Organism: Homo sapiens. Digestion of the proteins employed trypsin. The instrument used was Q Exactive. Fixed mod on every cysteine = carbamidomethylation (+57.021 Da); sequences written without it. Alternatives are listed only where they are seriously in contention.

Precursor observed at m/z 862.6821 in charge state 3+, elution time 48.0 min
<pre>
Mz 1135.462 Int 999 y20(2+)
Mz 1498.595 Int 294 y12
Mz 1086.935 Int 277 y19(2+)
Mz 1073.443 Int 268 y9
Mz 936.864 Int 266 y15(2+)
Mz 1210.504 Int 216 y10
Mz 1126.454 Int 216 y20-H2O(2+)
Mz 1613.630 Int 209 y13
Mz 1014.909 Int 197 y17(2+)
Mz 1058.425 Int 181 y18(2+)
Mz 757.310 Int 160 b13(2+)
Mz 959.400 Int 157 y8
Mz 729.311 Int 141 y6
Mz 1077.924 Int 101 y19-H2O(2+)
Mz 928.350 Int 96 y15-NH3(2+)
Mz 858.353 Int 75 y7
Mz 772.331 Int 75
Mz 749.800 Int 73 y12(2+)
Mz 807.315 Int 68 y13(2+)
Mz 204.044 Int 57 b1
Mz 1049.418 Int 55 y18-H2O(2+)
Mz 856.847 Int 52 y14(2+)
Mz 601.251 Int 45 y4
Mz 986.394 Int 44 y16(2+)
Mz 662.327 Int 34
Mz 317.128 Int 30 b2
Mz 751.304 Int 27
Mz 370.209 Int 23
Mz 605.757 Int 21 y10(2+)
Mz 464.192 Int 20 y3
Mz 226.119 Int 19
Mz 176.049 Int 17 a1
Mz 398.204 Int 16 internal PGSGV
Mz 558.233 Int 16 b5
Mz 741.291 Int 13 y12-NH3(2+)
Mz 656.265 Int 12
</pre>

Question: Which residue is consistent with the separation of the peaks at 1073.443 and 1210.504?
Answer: Gap of 137.061 observed, consistent with residue mass 137.059 for histidine (H).

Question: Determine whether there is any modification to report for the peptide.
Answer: Yes, the following: carbamylation on the N-terminus.

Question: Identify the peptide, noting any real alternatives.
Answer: {"(+43.01)-CLPGSGVCVDCQHNTEGAHCER": "90%"}

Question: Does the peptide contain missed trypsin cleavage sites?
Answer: Zero.

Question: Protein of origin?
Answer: Laminin subunit alpha-5 (LAMA5, O15230), residues 1873 to 1894.

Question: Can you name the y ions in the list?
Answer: y3, y4, y6, y7, y8, y9, y10, y12, y13, y14, y15, y16, y17, y18, y19 and y20.